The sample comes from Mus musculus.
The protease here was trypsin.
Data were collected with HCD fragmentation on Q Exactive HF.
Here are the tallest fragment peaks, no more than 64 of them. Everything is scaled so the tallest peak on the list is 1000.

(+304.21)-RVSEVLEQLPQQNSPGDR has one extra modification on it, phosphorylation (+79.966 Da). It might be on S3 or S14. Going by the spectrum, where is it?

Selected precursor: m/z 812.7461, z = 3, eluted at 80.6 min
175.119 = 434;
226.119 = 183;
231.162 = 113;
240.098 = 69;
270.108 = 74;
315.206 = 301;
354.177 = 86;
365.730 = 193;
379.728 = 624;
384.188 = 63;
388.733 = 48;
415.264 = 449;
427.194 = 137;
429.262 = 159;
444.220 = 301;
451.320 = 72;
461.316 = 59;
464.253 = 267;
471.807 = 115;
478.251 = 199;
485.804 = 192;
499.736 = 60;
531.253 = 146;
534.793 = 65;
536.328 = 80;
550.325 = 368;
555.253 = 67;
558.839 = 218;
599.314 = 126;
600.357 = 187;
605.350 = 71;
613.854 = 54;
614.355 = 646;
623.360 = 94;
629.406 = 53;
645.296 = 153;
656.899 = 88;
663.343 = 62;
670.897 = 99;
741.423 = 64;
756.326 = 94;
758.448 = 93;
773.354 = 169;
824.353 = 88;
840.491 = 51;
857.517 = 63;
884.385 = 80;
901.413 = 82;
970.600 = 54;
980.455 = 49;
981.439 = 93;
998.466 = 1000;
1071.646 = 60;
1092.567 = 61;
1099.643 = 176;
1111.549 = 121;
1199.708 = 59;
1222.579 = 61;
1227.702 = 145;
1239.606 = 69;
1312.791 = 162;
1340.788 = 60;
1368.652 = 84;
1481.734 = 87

S3 is the site: (+304.21)-RVS(+79.97)EVLEQLPQQNSPGDR. The observation of b5++ at 478.251, y7+ at 773.354 and y9+ at 998.466 is consistent with S3 and inconsistent with S14.

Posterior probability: 0.99
Interpreted peaks: {"y1+": 175.119, "int(PQ)": 226.119, "b1++": 231.162, "int(PGD)": 270.108, "b3-H3PO4++": 315.206, "int(PQQ)": 354.177, "b4-H3PO4++": 379.728, "y4-NH3+": 427.194, "b5-H3PO4++": 429.262, "y4+": 444.220, "b1+": 461.316, "b5++": 478.251, "b6-H3PO4++": 485.804, "y9++": 499.736, "y5+": 531.253, "b6++": 534.793, "b7-H3PO4++": 550.325, "int(PQQNS)": 555.253, "b7++": 599.314, "b8-H3PO4++": 614.355, "b3-H3PO4+": 629.406, "y6+": 645.296, "b8++": 663.343, "b9-H3PO4++": 670.897, "y7-NH3+": 756.326, "b4-H3PO4+": 758.448, "y7+": 773.354, "b5-H3PO4+": 857.517, "y8-NH3+": 884.385, "y8+": 901.413, "b6-H3PO4+": 970.600, "y9-H2O+": 980.455, "y9-NH3+": 981.439, "y9+": 998.466, "b7-H3PO4+": 1099.643, "y10+": 1111.549, "y11-NH3+": 1222.579, "b8-H3PO4+": 1227.702, "y11+": 1239.606, "b9-H3PO4+": 1340.788, "y12+": 1368.652, "y13+": 1481.734}